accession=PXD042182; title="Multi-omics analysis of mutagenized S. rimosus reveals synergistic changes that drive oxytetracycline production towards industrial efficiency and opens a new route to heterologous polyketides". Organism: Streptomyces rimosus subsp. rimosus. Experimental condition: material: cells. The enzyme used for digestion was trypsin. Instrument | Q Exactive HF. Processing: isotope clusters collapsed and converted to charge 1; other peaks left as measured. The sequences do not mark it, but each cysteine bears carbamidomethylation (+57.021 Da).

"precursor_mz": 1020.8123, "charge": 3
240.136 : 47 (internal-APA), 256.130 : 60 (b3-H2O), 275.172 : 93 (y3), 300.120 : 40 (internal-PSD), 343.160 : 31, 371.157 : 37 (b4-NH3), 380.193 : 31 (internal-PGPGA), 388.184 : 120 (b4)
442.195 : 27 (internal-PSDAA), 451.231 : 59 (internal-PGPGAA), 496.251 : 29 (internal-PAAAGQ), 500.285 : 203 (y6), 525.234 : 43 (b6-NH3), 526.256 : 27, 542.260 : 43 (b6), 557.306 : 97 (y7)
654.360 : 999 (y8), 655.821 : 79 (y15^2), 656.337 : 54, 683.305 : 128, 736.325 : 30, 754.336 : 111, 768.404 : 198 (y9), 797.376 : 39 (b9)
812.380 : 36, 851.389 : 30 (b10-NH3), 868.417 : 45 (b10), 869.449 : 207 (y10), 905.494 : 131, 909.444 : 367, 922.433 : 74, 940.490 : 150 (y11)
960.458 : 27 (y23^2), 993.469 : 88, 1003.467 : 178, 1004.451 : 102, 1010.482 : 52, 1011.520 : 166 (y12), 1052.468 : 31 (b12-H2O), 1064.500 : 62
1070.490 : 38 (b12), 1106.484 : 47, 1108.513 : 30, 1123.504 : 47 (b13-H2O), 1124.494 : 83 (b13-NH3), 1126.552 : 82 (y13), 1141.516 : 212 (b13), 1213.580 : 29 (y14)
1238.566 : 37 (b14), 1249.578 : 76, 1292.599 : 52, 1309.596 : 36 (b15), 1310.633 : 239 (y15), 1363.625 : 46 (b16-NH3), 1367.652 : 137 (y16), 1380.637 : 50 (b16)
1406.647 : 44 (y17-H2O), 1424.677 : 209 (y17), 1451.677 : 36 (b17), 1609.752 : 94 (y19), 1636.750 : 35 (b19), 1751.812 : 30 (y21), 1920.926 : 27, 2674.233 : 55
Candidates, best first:
1) TTANPGPGTASDAPAAAGQGGPSDAATNPGPGAAGK (prob. 0.99)
PTMs: none
Formula: C125H198N40O50
Theoretical neutral mass: 3059.4180 Da
Precursor mass error: -1.0 ppm
Bonds covered: 23 of 35
Source protein: Molybdopterin adenylyltransferase (mog, A0ABY3Z554)
Protein's organism: Streptomyces rimosus
Order taken from the database: T1-N4, P5-G6, P7-T9, S11-D12, G18-Q19, P31-A33, A34-K36